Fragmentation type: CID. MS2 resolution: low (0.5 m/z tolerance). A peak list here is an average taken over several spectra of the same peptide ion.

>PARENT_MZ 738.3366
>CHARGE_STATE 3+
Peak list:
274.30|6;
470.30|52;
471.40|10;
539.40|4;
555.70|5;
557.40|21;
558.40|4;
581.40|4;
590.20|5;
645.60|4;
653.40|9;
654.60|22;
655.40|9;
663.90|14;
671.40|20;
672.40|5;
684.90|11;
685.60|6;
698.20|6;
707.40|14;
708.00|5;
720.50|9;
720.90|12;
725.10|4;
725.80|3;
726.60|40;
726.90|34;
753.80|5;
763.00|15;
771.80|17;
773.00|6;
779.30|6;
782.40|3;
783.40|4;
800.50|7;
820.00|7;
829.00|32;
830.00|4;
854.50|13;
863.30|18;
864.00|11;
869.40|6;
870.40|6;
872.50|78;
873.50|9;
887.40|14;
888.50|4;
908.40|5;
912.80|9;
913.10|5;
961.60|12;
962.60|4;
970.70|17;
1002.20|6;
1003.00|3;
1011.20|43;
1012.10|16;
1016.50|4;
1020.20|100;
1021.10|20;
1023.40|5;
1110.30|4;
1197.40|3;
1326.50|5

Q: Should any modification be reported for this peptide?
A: No modifications to list.

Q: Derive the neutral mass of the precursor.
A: The neutral mass is 2211.988 Da, from (m/z − 1.00728) × 3.

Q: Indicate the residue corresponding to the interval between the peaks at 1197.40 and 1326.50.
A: The step is 129.10; glutamate (E) has residue mass 129.04 and matches it.

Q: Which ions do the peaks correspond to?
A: 274.30 y_2 +VR, 470.30 y_4 +PV, 557.40 y_5 +S, 671.40 y_6 +N, 800.50 y_7 +E, 887.40 y_8 +S, 1016.50 y_9 +E, 779.30 b_7, 908.40 b_8 +E, 1023.40 b_9 +D, 1110.30 b_10 +S, 555.70 b_10++, 1197.40 b_11 +S, 1326.50 b_12 +E, 663.90 b_12++, 707.40 b_13++ +S, 771.80 b_14++ +E, 829.00 b_15++ +N, 872.50 b_16++ +S, 970.70 b_18++ +PV, 1020.20 b_19++ +V, 539.40 y_5-H2O, 782.40 y_7-H2O, 783.40 y_7-NH3, 869.40 y_8-H2O, 763.00 b_14-H2O++, 863.30 b_16-H2O++, 961.60 b_18-H2O++, 1011.20 b_19-H2O++, 653.40 y_12++ or y_6-H2O, 471.40 y_4 M+1, 558.40 y_5 M+1, 672.40 y_6 M+1, 888.50 y_8 M+1

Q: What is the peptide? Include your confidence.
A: RASYDSVEDSSESENSPVVR (99%)

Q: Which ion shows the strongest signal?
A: The ion observed at m/z 1020.20 is b_19++. It represents the first 19 residues (RASYDSVEDSSESENSPVV), charge 2+.

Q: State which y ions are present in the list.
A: y2, y4, y5, y6, y7, y8 and y9.

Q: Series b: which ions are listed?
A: b7, b8, b9, b10, b11, b12, b13, b14, b15, b16, b18 and b19.